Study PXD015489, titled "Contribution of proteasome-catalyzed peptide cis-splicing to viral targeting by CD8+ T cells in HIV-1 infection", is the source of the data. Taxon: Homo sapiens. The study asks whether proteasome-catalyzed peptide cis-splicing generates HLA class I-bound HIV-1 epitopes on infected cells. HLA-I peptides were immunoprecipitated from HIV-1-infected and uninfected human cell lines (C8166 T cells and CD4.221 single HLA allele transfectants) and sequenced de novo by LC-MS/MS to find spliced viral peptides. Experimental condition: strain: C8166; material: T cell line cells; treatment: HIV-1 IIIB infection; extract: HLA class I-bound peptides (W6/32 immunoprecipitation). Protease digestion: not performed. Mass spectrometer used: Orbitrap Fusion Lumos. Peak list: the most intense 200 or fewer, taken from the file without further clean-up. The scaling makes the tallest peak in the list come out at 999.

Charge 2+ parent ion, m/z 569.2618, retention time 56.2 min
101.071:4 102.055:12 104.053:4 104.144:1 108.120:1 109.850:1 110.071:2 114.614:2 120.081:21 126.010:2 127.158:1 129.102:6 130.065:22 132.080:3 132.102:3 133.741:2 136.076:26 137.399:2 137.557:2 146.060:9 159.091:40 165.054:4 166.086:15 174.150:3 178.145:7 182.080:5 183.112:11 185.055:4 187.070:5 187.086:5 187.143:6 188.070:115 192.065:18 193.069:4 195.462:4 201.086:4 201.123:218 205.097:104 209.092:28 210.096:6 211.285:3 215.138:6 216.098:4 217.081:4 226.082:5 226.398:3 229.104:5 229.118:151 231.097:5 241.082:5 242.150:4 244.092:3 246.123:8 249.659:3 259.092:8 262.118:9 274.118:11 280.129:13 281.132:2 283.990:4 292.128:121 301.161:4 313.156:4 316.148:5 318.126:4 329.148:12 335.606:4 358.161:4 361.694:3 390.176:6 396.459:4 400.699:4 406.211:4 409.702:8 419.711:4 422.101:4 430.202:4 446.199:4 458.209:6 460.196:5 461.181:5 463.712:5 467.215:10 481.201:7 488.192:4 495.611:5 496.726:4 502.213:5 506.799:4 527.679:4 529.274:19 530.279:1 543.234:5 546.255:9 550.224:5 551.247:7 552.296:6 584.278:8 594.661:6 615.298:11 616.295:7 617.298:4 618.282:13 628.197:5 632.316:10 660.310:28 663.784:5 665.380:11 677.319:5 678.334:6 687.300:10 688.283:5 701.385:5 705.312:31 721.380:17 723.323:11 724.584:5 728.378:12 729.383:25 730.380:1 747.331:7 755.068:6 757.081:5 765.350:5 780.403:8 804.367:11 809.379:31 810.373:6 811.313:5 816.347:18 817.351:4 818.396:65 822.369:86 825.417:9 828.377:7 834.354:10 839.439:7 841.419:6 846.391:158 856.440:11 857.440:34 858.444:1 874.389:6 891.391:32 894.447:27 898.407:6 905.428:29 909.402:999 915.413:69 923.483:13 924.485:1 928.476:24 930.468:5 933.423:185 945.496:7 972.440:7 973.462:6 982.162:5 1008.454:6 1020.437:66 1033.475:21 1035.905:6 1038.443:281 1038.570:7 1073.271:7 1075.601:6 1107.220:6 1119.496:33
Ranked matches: {"VESGRMWSW": 0.99}
Precursor error: +1.5 ppm
Matched intensity: 71%
From protein: Protein arginine N-methyltransferase 7 (PRMT7, Q9NVM4)
Taxon: Homo sapiens
Fragment assignments: y7 909.402 | y8 1038.443 | a2 201.123 | b8 933.423 | b7 846.391 | b2 229.118 | y2 292.128 | y1 205.097 | y6 822.369 | b8-18 915.413 | y8-18 1020.437 | a7 818.396 | Imm-W 159.091 | y7-18 891.391 | a8 905.428 | b6 660.310 | b5 529.274 | Imm-E 102.055 | y2-18 274.118 | y6-18 804.367 | a6 632.316 | b8^2 467.215 | b7-18 828.377 | y5-18 747.331 | b8-18^2 458.209 | y5 765.350 | y3-18 460.196 | y1-18 187.086 | b3 316.148 | internal-MW 318.126 | internal-ESGR 430.202 | y7-18^2 446.199 | internal-ES 217.081 | internal-SGR 301.161 | Imm-M 104.053 | b5+i 530.279
Further peaks fit a co-eluting peptide: NENDIRVMF, 2+, precursor 569.27. Ions: y1 166.086 | b2 244.092 | y4 552.296 | y5 665.380 | y6 780.403 | b7 841.419 | y7 894.447